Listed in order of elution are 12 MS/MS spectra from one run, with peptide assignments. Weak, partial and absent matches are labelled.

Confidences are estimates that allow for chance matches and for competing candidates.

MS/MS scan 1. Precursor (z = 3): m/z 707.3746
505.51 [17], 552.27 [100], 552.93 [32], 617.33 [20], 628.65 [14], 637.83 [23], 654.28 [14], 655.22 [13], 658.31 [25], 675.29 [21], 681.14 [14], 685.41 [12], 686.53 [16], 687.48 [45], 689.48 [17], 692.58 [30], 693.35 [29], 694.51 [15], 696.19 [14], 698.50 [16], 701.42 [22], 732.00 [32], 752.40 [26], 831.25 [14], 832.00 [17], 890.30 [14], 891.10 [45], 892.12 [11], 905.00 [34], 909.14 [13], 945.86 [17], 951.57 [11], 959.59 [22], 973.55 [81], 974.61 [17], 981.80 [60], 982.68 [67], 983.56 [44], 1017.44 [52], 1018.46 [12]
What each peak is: y5 617.33 | y7^2+ 552.27 | y10^2+ 732.00 | b3 658.31 | b6 1017.44 | b8^2+ 752.40 | b11^2+ 905.00 | b12^2+ 973.55 | precursor-H2O^3+ 701.42 | b6 isotope 1018.46
Ranked matches:
1. [+229.1629]-C[+125.0477]TVPFDK[+229.1629]ETGFHR	99%
Elemental formula: C90[13C]8H148N22[15N]2O26S | Theoretical neutral mass: 2119.0926 Da | Protein's organism: Mus musculus | Precursor neutral mass: 2119.102 Da | Stretches of unproven order: C1-V3, P4-D6, K7-E8, T9-F11

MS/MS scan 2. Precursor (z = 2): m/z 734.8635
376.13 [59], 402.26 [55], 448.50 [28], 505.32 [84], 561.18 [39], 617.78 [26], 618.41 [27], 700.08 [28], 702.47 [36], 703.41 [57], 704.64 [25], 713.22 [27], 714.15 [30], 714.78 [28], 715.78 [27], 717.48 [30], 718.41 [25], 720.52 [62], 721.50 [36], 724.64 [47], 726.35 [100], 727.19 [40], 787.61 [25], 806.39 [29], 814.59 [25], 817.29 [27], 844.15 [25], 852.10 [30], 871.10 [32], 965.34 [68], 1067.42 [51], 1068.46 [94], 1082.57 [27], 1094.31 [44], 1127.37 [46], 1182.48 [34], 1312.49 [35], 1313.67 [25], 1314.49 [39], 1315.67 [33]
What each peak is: y3 402.26 | b6 1067.42
Ranked matches:
1. [+229.1629]-IC[+125.0477]SMYDNLR	60%
Precursor neutral mass: 1467.712 Da

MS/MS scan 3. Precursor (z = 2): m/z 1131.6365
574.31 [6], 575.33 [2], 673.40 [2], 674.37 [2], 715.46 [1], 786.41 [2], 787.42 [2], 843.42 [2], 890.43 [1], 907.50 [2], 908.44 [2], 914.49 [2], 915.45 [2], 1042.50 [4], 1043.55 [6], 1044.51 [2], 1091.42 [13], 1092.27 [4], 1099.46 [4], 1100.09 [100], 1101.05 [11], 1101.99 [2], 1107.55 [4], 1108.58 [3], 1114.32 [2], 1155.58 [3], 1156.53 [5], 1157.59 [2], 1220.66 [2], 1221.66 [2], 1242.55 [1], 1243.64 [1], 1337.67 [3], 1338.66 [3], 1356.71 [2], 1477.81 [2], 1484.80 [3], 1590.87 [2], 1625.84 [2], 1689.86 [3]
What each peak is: y6 907.50 | y8 1107.55 | b3 574.31 | b5 786.41 | b6 914.49 | b7 1042.50 | b8 1155.58 | b10-H2O 1337.67 | b10-NH3 1338.66 | b3 isotope 575.33 | b6 isotope 915.45 | y8 isotope 1108.58
Ranked matches:
1. [+229.1629]-QTDVLQQLSIQM[+15.9949]ANAK[+229.1629]	90%
Elemental formula: C91[13C]8H170N24[15N]2O31S | Theoretical neutral mass: 2261.2455 Da | Protein's organism: Mus musculus | Precursor neutral mass: 2261.258 Da | Stretches of unproven order: Q1-D3, V4-L5, S9-I10, Q11-K16

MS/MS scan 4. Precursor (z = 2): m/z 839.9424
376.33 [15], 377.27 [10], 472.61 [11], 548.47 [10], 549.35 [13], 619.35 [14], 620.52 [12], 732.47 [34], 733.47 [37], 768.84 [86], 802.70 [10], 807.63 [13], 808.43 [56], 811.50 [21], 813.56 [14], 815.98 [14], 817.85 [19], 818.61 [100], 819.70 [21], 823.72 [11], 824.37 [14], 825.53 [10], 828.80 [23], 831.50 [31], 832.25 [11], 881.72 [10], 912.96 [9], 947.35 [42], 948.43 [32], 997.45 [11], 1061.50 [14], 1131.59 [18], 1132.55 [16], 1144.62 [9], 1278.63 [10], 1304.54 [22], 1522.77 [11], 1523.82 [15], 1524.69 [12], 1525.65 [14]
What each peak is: y1 376.33 | y5 947.35 | b3 619.35 | b4 732.47 | b5-H2O 811.50 | y5 isotope 948.43
Ranked matches:
1. [+229.1629]-NQFIPC[+125.0477]MDK[+229.1629]	95%
Elemental formula: C69[13C]8H121N15[15N]2O20S2 | Theoretical neutral mass: 1677.8624 Da | Protein's organism: Mus musculus | Precursor neutral mass: 1677.870 Da | Stretches of unproven order: N1-F3, P5-D8

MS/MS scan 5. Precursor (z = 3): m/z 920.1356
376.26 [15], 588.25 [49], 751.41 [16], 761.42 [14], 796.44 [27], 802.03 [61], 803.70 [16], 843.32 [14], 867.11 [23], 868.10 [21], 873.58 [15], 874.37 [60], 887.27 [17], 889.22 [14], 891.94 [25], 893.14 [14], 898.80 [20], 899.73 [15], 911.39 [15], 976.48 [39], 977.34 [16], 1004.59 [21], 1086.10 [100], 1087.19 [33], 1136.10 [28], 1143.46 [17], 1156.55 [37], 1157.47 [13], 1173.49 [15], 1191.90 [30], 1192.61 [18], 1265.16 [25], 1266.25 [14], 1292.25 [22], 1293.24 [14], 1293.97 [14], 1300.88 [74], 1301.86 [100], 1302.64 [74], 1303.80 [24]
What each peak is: y1 376.26 | y6 976.48 | y10^2+ 802.03 | y13^2+ 1004.59 | y14^2+ 1086.10 | y15^2+ 1143.46 | b4 588.25 | b5 751.41 | b8 1156.55 | b12^2+ 891.94 | b17^2+ 1191.90 | y6 isotope 977.34 | b8 isotope 1157.47
Ranked matches:
1. [+229.1629]-GGEDYYLELC[+125.0477]ERPVQFEK[+229.1629]	90%
Elemental formula: C119[13C]8H190N26[15N]2O38S | Theoretical neutral mass: 2757.3726 Da | Protein's organism: Mus musculus | Precursor neutral mass: 2757.385 Da | Stretches of unproven order: G1-E3, Y6-E8, L9-R12, P13-E17

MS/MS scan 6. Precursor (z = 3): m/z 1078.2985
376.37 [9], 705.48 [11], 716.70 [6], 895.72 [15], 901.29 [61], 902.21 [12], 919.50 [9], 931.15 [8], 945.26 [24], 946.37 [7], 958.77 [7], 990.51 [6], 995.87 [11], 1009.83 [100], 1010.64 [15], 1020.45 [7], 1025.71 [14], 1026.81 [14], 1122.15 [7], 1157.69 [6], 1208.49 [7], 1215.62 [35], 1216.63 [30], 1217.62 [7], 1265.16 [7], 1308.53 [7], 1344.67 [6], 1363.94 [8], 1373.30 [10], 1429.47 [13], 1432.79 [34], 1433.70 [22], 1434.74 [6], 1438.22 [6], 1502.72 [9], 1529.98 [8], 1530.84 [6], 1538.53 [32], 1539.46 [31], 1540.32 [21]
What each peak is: y1 376.37 | y4 705.48 | y6 919.50 | y7 990.51 | y9 1215.62 | y10 1344.67 | y12^2+ 901.29 | y13^2+ 958.77 | y18^2+ 1438.22 | b7 1432.79 | b8^2+ 895.72 | b9^2+ 945.26 | b10^2+ 1009.83 | b12^2+ 1122.15 | b13^2+ 1157.69 | b14^2+ 1208.49 | b15^2+ 1265.16 | b16^2+ 1308.53 | b18^2+ 1429.47 | b17-H2O^2+ 1363.94 | y9 isotope 1216.63 | b7 isotope 1433.70
Ranked matches:
1. [+229.1629]-EK[+229.1629]LC[+125.0477]FLDK[+229.1629]VEPQATISEIK[+229.1629]	99%
Elemental formula: C136[13C]16H250N28[15N]4O41S | Theoretical neutral mass: 3231.8600 Da | Protein's organism: Mus musculus | Precursor neutral mass: 3231.874 Da | Stretches of unproven order: K2-L6, P11-Q12, E17-I18

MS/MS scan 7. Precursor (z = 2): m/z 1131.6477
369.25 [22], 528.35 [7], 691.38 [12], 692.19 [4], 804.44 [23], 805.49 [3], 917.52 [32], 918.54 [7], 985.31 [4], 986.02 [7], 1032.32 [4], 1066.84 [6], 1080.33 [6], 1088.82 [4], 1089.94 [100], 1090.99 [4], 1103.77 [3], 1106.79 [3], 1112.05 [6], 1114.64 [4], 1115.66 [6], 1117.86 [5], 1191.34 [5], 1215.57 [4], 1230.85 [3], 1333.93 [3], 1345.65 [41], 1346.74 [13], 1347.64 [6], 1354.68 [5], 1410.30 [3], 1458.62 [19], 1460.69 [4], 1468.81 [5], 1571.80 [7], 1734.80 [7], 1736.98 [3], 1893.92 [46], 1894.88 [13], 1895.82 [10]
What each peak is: y3 369.25 | y12 1345.65 | y13 1458.62 | y14 1571.80 | y15 1734.80 | b3 528.35 | b4 691.38 | b5 804.44 | b6 917.52 | b10 1354.68 | b11 1468.81 | b15 1893.92 | b4 isotope 692.19 | b5 isotope 805.49 | b6 isotope 918.54 | y12 isotope 1346.74 | b15 isotope 1894.88
Ranked matches:
1. [+229.1629]-GQIYILPIQVNPVNDPPR	90%
Elemental formula: C101[13C]4H169N26[15N]O28 | Theoretical neutral mass: 2261.2735 Da | Protein's organism: Mus musculus | Precursor neutral mass: 2261.281 Da | Stretches of unproven order: G1-I3, P7-V10, P12-D15, P16-R18

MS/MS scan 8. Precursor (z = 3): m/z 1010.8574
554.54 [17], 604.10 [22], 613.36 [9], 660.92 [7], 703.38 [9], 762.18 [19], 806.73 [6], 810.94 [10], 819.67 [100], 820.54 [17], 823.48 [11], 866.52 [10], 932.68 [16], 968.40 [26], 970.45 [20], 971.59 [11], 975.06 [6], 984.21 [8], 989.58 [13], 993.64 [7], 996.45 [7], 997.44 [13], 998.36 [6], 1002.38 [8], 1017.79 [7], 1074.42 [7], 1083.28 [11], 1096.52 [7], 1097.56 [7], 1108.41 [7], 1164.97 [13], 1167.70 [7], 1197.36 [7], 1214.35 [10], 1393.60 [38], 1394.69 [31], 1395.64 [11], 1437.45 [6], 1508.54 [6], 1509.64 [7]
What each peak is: y3 703.38 | y4 866.52 | y5 997.44 | y6 1096.52 | y7 1167.70 | y9 1393.60 | y10 1508.54 | y18^3+ 806.73 | b4 613.36 | b6 823.48 | b7 970.45 | b8^2+ 554.54 | b10^2+ 660.92 | b12^2+ 762.18 | b13^2+ 819.67 | b15^2+ 932.68 | b16^2+ 968.40 | b17^2+ 1017.79 | b18^2+ 1083.28 | b19^2+ 1164.97 | b20^2+ 1214.35 | b9^2+ or y2 604.10 | b7 isotope 971.59 | y5 isotope 998.36 | y9 isotope 1394.69 | y10 isotope 1509.64
Ranked matches:
1. [+229.1629]-VVNAPIFHVNSDDPEAVMYVC[+125.0477]K[+229.1629]	99%
Elemental formula: C131[13C]8H214N30[15N]2O39S2 | Theoretical neutral mass: 3029.5396 Da | Protein's organism: Mus musculus | Precursor neutral mass: 3029.550 Da | Stretches of unproven order: V1-A4, P5-I6, V9-N10, S11-D12, P14-E15, C21-K22

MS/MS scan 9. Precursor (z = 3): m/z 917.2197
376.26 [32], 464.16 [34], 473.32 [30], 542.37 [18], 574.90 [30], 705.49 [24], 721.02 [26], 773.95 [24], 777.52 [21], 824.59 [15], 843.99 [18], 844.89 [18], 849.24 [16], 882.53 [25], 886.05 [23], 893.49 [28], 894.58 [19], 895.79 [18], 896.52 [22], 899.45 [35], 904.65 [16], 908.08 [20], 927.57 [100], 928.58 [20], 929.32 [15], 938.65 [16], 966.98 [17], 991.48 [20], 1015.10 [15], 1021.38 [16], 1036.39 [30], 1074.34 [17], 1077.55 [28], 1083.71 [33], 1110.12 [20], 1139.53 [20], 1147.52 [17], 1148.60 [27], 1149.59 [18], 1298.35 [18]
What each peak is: y1 376.26 | y2 473.32 | y4 927.57 | y4^2+ 464.16 | y6 1083.71 | y6^2+ 542.37 | y16^2+ 1147.52 | b7 1077.55 | b8 1148.60 | b8^2+ 574.90 | b10^2+ 721.02 | b11^2+ 777.52 | y15-H2O^2+ 1074.34 | b6-H2O 896.52 | y4 isotope 928.58 | b8 isotope 1149.59
Ranked matches:
1. [+229.1629]-ILEESLYAYEILGVPK[+229.1629]PK[+229.1629]	90%
Elemental formula: C122[13C]12H216N23[15N]3O34 | Theoretical neutral mass: 2748.6286 Da | Protein's organism: Mus musculus | Precursor neutral mass: 2748.637 Da | Stretches of unproven order: I1-L2, E3-Y7, Y9-E10, G13-V14, P15-K16

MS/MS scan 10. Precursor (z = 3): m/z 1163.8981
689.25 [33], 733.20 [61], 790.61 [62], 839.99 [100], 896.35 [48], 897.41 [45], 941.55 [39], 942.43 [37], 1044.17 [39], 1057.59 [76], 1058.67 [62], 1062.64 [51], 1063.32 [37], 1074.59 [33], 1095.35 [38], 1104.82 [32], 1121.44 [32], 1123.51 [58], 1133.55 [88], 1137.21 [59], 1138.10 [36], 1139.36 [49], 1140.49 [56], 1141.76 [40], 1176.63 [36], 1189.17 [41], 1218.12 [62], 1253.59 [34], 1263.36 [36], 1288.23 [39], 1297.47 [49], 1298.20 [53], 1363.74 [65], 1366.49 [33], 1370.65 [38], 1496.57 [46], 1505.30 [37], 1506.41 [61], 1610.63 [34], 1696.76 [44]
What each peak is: y5 733.20 | y6 896.35 | y8 1139.36 | y10 1366.49 | b7 1057.59 | b9 1253.59 | b13 1696.76 | b17^2+ 1062.64 | b21^2+ 1297.47 | b7 isotope 1058.67
Ranked matches:
1. [+229.1629]-EALVNWDPVDQTVLANEQVNEYGC[+125.0477]SWR	90%
Elemental formula: C151[13C]4H230N39[15N]O50S | Theoretical neutral mass: 3488.6510 Da | Protein's organism: Mus musculus | Precursor neutral mass: 3488.672 Da | Stretches of unproven order: E1-D7, P8-V9, D10-V13, L14-E17, Q18-V19, N20-E21, G23-R27

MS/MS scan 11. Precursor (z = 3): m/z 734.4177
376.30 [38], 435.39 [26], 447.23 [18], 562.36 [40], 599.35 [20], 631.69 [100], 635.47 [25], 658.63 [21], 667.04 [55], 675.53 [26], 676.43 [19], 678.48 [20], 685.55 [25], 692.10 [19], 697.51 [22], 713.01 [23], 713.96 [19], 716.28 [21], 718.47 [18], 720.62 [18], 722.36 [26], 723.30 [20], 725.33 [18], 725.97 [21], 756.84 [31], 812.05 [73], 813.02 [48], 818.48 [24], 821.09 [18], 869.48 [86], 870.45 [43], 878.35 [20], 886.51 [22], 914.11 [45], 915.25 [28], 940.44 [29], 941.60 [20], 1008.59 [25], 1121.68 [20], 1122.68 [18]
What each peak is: y9 869.48 | y9^2+ 435.39 | y10 940.44 | b4 697.51 | b9^2+ 667.04 | y9 isotope 870.45 | y10 isotope 941.60
Ranked matches:
1. [+229.1629]-LQLLTYNWAPDLGAALGR	60%
Precursor neutral mass: 2200.231 Da

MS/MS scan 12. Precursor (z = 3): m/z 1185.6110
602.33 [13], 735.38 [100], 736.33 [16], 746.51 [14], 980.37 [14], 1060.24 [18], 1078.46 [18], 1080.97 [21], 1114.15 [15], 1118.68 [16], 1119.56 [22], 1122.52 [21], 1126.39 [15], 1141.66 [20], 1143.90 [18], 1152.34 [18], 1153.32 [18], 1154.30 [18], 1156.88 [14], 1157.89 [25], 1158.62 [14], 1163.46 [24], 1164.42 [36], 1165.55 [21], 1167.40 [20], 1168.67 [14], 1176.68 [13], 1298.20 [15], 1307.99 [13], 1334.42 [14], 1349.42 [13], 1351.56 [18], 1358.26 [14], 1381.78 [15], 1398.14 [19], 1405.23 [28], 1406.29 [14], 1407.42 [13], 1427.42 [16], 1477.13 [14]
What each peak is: y3 602.33 | y5 746.51 | b10 1351.56 | b25^2+ 1477.13 | b23^2+ or y23-H2O^2+ 1405.23
Ranked matches:
1. [+229.1629]-VPMNGFAELYGSNGPQLFTIEQWGSPEK[+229.1629]	60%
Precursor neutral mass: 3553.811 Da

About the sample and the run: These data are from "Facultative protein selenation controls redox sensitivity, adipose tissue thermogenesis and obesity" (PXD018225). Source organism: Mus musculus. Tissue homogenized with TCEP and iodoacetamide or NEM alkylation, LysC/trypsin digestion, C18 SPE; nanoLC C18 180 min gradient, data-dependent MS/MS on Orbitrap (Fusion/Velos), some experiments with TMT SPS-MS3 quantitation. For digestion, trypsin was used. Measured on LTQ Orbitrap Velos (CID). Fragment masses are of low resolution, good to about 0.5 m/z.